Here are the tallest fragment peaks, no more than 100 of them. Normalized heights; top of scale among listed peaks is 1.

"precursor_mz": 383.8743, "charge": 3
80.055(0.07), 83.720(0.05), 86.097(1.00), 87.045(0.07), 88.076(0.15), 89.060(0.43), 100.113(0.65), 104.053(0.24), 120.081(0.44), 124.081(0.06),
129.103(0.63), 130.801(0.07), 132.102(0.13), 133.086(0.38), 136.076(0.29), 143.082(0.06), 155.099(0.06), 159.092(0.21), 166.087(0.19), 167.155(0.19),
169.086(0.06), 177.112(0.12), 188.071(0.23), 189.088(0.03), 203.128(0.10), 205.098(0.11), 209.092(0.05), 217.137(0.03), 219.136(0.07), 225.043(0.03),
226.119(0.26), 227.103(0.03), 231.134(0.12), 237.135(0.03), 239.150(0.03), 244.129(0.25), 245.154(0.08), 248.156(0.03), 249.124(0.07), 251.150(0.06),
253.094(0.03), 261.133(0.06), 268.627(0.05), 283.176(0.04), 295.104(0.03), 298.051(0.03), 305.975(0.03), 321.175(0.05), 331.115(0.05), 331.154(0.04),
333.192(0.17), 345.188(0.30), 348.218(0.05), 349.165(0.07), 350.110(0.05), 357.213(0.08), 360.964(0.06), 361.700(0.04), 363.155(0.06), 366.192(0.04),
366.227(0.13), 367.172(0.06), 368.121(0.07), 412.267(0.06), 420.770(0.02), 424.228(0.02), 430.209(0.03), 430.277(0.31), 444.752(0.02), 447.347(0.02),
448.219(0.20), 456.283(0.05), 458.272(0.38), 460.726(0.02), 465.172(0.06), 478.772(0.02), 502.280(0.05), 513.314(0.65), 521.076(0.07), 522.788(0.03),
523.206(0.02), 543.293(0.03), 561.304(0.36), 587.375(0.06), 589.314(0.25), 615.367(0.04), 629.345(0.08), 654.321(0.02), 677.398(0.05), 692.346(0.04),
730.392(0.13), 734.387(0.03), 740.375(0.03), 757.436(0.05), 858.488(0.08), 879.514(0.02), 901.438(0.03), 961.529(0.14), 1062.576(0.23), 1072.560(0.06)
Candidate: STRIMLDKW
Chance of being right: 0.99
Close rivals: none
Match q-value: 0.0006
Protein: Cytochrome P450 4B1 (CYP4B1, P13584)
Taxon: Homo sapiens
Residues whose order the peaks leave open: none
Fragment ions: 86.097 (imm. L/I), 104.053 (imm. M), 159.092 (imm. W), 189.088 (b2), 205.098 (y1), 333.192 (y2), 345.188 (b3), 357.213 (LDK internal), 430.209 (y3-H2O), 430.277 (a4), 448.219 (y3), 458.272 (b4), 502.280 (TRIM internal), 522.788 (y8-H2O++), 543.293 (y4-H2O), 561.304 (y4), 589.314 (b5), 692.346 (y5), 961.529 (y7), 1062.576 (y8)

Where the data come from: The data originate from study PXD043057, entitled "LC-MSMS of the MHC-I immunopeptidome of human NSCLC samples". Organism: Homo sapiens. Sample details: material: lung tumor tissue; clinical group: non-small cell lung carcinoma; extract: MHC class I immunoprecipitation (W6/32), eluted peptides. No protease step here; the peptides were measured undigested. The measurements were made on orbitrap.